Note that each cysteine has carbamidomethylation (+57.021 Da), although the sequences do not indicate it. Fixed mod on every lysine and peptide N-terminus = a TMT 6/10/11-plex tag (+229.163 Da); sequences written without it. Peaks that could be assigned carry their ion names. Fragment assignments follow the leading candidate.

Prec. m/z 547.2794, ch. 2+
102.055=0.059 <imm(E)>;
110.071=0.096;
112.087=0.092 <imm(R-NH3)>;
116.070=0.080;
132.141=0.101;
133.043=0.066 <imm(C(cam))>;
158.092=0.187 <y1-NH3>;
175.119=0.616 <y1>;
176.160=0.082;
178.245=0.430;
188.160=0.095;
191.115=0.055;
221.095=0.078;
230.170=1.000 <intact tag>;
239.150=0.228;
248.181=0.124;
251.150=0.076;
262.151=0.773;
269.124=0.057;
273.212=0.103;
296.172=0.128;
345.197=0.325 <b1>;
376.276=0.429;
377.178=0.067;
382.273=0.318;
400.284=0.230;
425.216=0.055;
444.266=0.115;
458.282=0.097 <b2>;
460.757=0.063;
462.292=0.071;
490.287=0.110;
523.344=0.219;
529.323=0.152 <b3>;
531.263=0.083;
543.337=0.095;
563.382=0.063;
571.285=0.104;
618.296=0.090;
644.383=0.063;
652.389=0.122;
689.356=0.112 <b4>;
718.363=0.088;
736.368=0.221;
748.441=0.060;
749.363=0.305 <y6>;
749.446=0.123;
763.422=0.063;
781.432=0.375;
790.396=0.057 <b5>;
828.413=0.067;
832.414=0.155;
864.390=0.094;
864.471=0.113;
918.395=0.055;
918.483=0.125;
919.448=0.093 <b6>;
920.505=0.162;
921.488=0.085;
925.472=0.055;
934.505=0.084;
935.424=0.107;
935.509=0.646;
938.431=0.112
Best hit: DIACTER [0.80]

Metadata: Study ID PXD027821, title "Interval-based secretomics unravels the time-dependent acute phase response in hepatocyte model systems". The sample originates from Homo sapiens. The proteins were cleaved with trypsin. The spectra were recorded on Q Exactive.